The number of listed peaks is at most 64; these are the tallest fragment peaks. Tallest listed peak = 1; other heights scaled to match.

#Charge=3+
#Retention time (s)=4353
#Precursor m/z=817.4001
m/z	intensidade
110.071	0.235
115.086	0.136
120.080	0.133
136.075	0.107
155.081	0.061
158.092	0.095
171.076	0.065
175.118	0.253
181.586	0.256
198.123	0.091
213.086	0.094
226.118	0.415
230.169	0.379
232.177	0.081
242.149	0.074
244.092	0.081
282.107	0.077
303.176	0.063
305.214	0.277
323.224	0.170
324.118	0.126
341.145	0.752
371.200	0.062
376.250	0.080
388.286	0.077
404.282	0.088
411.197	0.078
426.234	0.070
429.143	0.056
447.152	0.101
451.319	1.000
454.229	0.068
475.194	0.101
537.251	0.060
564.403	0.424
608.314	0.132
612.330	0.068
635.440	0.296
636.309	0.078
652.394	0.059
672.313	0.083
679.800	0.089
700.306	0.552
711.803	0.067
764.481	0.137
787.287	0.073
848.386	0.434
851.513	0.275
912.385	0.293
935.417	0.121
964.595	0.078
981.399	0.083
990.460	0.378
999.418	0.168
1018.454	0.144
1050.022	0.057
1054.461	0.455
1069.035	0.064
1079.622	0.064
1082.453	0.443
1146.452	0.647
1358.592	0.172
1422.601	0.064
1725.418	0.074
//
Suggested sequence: [+42.0106]-M[+15.9949]ERPQPDSM[+15.9949]PQDLSEALK[+304.2071]
Match probability: 99%
Other contenders: none close
Mods: acetylation on the N-terminus, oxidation on M1, oxidation on M9 and a TMTpro tag on K18
Calculated monoisotopic mass: 2449.1790 Da
Precursor error: -0.2 ppm
Bonds covered: 12 of 17
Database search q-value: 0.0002
Protein: Heme oxygenase 1 (Hmox1, P14901)
Position in protein: 1-18
Precursor neutral mass: 2449.178 Da
Order taken from the database: M1-R3, P4-Q5, P6-D7, P10-Q11
Explained peaks:
305.214 → cleaved tag
341.145 → internal QPD
411.197 → b3-CH4SO
447.152 → internal PDSM[+15.9949]
451.319 → y1
454.229 → internal PQDL
475.194 → b3
564.403 → y2
635.440 → y3
636.309 → b5-CH4SO
672.313 → a5
700.306 → b5
764.481 → y4
848.386 → b7-CH4SO
851.513 → y5
912.385 → b7
935.417 → b8-CH4SO
964.595 → y6
981.399 → b8-H2O
999.418 → b8
1079.622 → y7
1082.453 → b9-CH4SO
1146.452 → b9

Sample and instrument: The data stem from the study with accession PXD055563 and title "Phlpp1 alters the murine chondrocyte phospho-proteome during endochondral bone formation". Material from Mus musculus was analysed. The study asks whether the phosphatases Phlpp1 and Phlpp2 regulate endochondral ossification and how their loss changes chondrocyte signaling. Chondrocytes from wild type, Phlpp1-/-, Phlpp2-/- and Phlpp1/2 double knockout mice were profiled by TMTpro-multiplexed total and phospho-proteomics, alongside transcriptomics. Conditions of this sample: material: chondrocytes; extract: total protein (unenriched); fraction: 10. The proteins underwent trypsin digestion. The data come from Orbitrap Fusion Lumos.